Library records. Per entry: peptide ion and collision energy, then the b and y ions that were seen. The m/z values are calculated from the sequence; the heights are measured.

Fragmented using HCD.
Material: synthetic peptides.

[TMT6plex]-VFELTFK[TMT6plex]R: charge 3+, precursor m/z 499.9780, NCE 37
175.119; 40 y(1)
266.692; 3 y(2)++
329.239; 28 b(1)
340.226; 4 y(3)++
390.750; 4 y(4)++
447.292; 50 y(5)++
476.307; 34 b(2)
511.813; 6 y(6)++
532.377; 2 y(2)
585.348; 47 y(7)++
605.350; 100 b(3)
662.407; 64 b(7)++
679.445; 4 y(3)
718.434; 32 b(4)
780.493; 6 y(4)
819.481; 16 b(5)
893.577; 5 y(5)
966.550; 3 b(6)
1022.620; 4 y(6)
1169.688; 14 y(7)

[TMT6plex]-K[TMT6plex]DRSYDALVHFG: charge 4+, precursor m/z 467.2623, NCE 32
223.108; 33 y(2)
286.857; 2 b(3)+++
294.218; 2 b(1)++
315.868; 1 b(4)+++
351.731; 3 b(2)++
360.167; 8 y(3)
408.564; 30 b(6)+++
432.243; 21 b(7)+++
459.235; 2 y(4)
469.938; 53 b(8)+++
473.298; 1 b(4)++
502.961; 27 b(9)+++
548.647; 6 b(10)+++
572.319; 1 y(5)
612.343; 23 b(6)++
643.356; 1 y(6)
647.861; 42 b(7)++
702.455; 2 b(2)
704.403; 100 b(8)++
753.938; 41 b(9)++

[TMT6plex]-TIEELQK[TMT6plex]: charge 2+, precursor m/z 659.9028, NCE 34
331.218; 85 b(1)
376.276; 100 y(1)
444.302; 45 b(2)
504.334; 73 y(2)
573.345; 75 b(3)
617.418; 67 y(3)
702.387; 83 b(4)
746.461; 48 y(4)
815.471; 58 b(5)
875.504; 85 y(5)
943.530; 50 b(6)
988.588; 65 y(6)

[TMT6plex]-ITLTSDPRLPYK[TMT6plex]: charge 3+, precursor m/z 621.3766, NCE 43
318.700; 5 y(3)++
343.254; 24 b(1)
376.276; 16 y(1)
444.302; 19 b(2)
453.292; 3 y(5)++
501.819; 100 y(6)++
539.339; 7 y(2)
557.386; 9 b(3)
636.392; 29 y(3)
658.434; 5 b(4)
745.466; 2 b(5)
749.476; 9 y(4)
860.493; 17 b(6)

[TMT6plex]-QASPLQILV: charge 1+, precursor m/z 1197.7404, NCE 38
231.170; 1 y(2)
358.229; 73 b(1)
429.266; 69 b(2)
472.313; 3 y(4)
516.298; 100 b(3)
613.351; 4 b(4)
726.435; 35 b(5)
854.493; 61 b(6)
967.577; 13 b(7)
1080.661; 3 b(8)

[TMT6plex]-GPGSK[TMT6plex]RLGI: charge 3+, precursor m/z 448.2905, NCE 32
132.102; 27 y(1)
189.123; 56 y(2)
287.192; 56 b(1)
302.207; 11 y(3)
408.287; 9 y(5)++
441.266; 44 b(3)
443.282; 100 b(5)++
451.803; 44 y(6)++
458.309; 4 y(4)
480.314; 9 y(7)++
528.298; 13 b(4)
528.840; 76 y(8)++

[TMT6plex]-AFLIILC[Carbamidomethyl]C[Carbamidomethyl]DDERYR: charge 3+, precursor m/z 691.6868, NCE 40
175.119; 26 y(1)
247.645; 13 y(3)++
301.207; 22 b(1)
312.167; 35 y(4)++
338.182; 15 y(2)
369.680; 17 y(5)++
427.194; 2 y(6)++
448.276; 43 b(2)
494.283; 5 y(3)
507.209; 3 y(7)++
561.360; 100 b(3)
587.224; 4 y(8)++
623.326; 11 y(4)
643.766; 4 y(9)++
674.444; 84 b(4)
700.308; 4 y(10)++
738.353; 6 y(5)
756.850; 4 y(11)++
787.528; 28 b(5)
813.392; 3 y(12)++
868.439; 2 b(12)++
886.927; 4 y(13)++
900.612; 6 b(6)
1013.411; 2 y(7)
1173.441; 3 y(8)
1286.525; 2 y(9)
1399.609; 2 y(10)

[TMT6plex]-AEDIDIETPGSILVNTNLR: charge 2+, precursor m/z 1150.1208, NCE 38
175.119; 15 y(1)
288.203; 5 y(2)
301.207; 22 b(1)
402.246; 13 y(3)
430.250; 20 b(2)
503.294; 5 y(4)
545.277; 100 b(3)
617.337; 8 y(5)
658.361; 14 b(4)
716.405; 7 y(6)
773.388; 93 b(5)
829.489; 6 y(7)
886.472; 21 b(6)
942.573; 3 y(8)
1015.515; 29 b(7)
1029.605; 2 y(9)
1086.627; 4 y(10)
1116.562; 17 b(8)
1183.679; 34 y(11)
1284.727; 16 y(12)
1357.668; 2 b(11)
1413.770; 9 y(13)
1526.854; 13 y(14)
1641.881; 4 y(15)
1754.965; 4 y(16)

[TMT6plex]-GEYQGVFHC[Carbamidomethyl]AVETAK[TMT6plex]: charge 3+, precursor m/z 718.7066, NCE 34
376.276; 39 y(1)
416.234; 10 b(2)
447.313; 36 y(2)
548.361; 61 y(3)
572.803; 23 y(8)++
574.290; 56 b(8)++
579.298; 8 b(3)
646.337; 7 y(9)++
654.306; 61 b(9)++
677.403; 89 y(4)
689.824; 57 b(10)++
707.356; 17 b(4)
724.382; 3 y(11)++
739.358; 22 b(11)++
764.378; 61 b(5)
776.472; 56 y(5)
803.880; 12 b(12)++
847.509; 70 y(6)
854.404; 2 b(13)++
863.446; 85 b(6)
1007.539; 64 y(7)
1010.514; 100 b(7)
1144.598; 10 y(8)
1147.573; 7 b(8)